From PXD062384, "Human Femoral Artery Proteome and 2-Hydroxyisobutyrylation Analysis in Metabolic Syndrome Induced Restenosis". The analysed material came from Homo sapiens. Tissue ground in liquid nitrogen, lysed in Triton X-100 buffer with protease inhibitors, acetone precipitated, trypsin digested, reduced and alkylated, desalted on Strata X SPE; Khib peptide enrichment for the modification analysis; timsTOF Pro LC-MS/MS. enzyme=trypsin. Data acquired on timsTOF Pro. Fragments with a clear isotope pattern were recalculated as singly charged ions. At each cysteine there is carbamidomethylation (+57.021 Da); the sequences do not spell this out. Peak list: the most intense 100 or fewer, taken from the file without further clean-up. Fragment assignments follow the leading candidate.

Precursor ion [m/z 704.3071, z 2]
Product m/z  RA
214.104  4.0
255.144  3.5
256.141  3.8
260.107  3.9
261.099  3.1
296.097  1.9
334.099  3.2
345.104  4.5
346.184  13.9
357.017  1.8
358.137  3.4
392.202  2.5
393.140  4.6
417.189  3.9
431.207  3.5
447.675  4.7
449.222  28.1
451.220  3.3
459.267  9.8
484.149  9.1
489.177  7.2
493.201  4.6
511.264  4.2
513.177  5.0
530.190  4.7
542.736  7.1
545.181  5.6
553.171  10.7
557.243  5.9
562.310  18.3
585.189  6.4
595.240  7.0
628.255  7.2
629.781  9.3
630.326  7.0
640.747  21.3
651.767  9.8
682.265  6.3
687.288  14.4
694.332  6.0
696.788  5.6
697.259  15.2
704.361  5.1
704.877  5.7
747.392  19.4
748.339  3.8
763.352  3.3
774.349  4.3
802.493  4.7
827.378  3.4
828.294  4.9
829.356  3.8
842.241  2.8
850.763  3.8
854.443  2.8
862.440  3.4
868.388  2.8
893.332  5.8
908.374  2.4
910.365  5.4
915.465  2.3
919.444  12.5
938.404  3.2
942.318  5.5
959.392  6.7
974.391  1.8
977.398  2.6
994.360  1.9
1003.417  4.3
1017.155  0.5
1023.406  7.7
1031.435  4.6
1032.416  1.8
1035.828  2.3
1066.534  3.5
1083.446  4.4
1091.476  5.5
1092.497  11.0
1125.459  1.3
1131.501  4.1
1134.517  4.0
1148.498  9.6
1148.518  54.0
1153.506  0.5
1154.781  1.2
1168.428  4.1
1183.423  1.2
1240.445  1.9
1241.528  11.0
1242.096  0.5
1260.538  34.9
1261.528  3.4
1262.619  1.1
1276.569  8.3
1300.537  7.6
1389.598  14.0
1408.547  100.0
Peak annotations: 255.144 is y2 +HV, 392.202 is y3 +H, 449.222 is y4 +G, 562.310 is y5 +L, 747.392 is y8 +GGA, 919.444 is y10 +GD, 1091.476 is y12 +GD, 1148.498 is y13 +G, 1276.569 is y14 +Q, 260.107 is b2 +MQ, 489.177 is b5 +GGD, 959.392 is b11, 451.220 is y10-H2O++, 629.781 is y14-H2O++, 828.294 is b10-H2O
Top hit: MQGGDGDGGALGHHV (firm)
Modifications: none | Molecular formula: C56H86N20O21S | Theoretical neutral mass: 1406.5997 Da | Matched intensity: 19% | Bonds covered: 9 of 14 | Protein: Septin-2 (SEPTIN2, Q15019) | Organism: Homo sapiens | Measured neutral mass: 1406.600 Da | Stretches of unproven order: G4-D5, G6-D7, G8-A10, H14-V15